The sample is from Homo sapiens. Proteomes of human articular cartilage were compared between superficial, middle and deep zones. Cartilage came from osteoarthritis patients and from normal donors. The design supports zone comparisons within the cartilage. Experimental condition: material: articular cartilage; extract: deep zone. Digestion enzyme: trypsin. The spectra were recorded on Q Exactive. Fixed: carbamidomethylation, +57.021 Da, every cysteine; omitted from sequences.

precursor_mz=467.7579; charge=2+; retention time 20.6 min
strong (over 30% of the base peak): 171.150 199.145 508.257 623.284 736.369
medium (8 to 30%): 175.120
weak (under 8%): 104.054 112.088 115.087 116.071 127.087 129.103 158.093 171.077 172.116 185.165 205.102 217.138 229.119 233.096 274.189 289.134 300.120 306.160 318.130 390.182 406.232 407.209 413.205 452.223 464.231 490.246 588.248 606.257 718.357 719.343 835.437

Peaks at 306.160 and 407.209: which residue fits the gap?
The spacing of 101.049 matches threonine (T), whose residue mass is 101.048.

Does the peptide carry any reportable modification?
No reportable modification.

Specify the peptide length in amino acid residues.
Number of residues: 8.

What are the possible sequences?
VVLDTTMR - 99%

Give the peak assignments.
y1 175.120 | y2 306.160 | y3 407.209 | y4 508.257 | y5 623.284 | y6 736.369 | y7 835.437 | b2 199.145 | y1-NH3 158.093 | y2-NH3 289.134 | y3-NH3 390.182 | y4-H2O 490.246 | y5-NH3 606.257 | y6-H2O 718.357 | y6-NH3 719.343 | a2 171.150 | int. TM-CO 205.102 | int. LD 229.119 | int. TM 233.096 | int. DTT-H2O 300.120 | int. DTT 318.130 | imm M 104.054 | imm R-NH3 112.088

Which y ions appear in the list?
y1, y2, y3, y4, y5, y6 and y7.

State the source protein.
Cartilage oligomeric matrix protein (COMP, P49747), residues 711 to 718.

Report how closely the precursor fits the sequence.
theoretical_mz=467.7550; error=+6.3 ppm.

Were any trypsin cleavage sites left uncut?
No site was missed.